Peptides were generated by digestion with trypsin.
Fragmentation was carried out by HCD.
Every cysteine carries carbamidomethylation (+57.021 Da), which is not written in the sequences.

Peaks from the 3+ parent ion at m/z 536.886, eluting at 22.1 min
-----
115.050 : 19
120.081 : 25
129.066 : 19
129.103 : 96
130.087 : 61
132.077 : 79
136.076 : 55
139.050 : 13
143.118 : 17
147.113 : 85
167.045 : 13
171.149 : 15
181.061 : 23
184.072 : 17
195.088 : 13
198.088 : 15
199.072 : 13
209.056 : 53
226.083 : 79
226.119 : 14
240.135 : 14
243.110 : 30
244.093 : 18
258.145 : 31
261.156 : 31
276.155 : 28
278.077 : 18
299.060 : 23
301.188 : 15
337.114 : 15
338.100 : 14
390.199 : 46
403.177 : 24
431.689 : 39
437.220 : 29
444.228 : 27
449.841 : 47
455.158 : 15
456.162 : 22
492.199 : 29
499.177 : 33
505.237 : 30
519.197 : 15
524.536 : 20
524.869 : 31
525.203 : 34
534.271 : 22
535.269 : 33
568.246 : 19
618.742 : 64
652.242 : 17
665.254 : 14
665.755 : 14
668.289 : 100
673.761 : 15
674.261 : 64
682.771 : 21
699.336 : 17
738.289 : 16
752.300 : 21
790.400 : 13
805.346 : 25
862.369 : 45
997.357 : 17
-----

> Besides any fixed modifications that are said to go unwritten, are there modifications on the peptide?
Nope.

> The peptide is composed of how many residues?
The peptide has 13 residues.

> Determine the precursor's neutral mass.
1607.636 Da, which is the difference m/z − 1.00728 multiplied by 3.

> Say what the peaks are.
y1-H2O = 129.103, y1-NH3 = 130.087, imm. Y = 136.076, y1 = 147.113, y2-H2O = 258.145, y2 = 276.155, y3 = 390.199, y6++ = 403.177, y7++ = 431.689, b4-H2O = 456.162, y9++ = 568.246, y5 = 668.289, y6 = 805.346, y7 = 862.369

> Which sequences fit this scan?
#1 QQCGLCGHYDNEK, highly likely

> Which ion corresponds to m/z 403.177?
Identity of m/z 403.177: y6++ - the last 6 residues (HYDNEK), charge 2+.